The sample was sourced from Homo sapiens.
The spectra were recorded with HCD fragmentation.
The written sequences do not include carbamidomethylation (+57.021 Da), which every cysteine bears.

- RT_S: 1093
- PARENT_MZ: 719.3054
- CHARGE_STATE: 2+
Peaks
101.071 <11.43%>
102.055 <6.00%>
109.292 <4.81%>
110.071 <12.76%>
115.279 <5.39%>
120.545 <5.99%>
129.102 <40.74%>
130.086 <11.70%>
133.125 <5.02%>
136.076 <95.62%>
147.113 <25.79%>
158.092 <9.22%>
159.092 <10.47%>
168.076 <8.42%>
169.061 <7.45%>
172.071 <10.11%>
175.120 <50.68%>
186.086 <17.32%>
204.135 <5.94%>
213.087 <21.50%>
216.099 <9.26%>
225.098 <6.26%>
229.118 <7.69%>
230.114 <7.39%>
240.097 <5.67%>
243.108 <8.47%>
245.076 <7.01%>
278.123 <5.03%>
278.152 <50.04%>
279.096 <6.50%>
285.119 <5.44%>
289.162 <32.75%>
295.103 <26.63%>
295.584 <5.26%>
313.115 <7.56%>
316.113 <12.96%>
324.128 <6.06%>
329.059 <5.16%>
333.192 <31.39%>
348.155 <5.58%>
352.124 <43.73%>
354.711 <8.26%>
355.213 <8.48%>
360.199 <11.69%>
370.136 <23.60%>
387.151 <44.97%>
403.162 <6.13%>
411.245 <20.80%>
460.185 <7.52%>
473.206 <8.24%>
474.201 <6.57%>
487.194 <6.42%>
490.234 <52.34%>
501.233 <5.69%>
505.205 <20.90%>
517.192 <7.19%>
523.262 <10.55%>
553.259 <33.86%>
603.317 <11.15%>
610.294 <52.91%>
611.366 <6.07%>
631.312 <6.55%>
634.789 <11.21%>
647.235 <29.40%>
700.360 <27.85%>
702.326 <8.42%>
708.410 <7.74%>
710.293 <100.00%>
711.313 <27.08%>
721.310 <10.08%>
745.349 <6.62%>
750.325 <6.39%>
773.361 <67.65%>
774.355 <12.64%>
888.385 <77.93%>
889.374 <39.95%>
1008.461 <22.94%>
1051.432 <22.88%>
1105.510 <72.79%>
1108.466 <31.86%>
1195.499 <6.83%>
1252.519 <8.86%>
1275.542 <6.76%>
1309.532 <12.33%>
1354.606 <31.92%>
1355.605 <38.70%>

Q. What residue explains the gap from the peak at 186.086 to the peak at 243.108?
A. A difference of 57.022 is observed; it matches glycine (G), residue mass 57.021.

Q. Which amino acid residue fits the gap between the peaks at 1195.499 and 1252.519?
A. The gap amounts to 57.020; the matching residue is glycine (G) at residue mass 57.021.

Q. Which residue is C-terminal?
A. Residue: arginine (R).

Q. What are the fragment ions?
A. y1 +R (175.12), y3 +GG (289.16), y4 +A (360.20), y5 +Y (523.26), y6 +S (610.29), y7 +Y (773.36), y8 +D (888.39), y10 +GY (1108.47), y11 +S (1195.50), y12 +G (1252.52), y13 +G (1309.53), b2 +QG (186.09), b3 +G (243.11), b2-H2O (168.08), b2-NH3 (169.06), b3-H2O (225.10), b4-NH3 (313.12), b5-NH3 (370.14), b7-H2O (647.24), a1 (101.07), a2 (158.09), precursor-H2O++ (710.29), int YD (279.10), imm. Y (136.08)

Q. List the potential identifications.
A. QGGSGYDYSYAGGR
Probability correct: 99%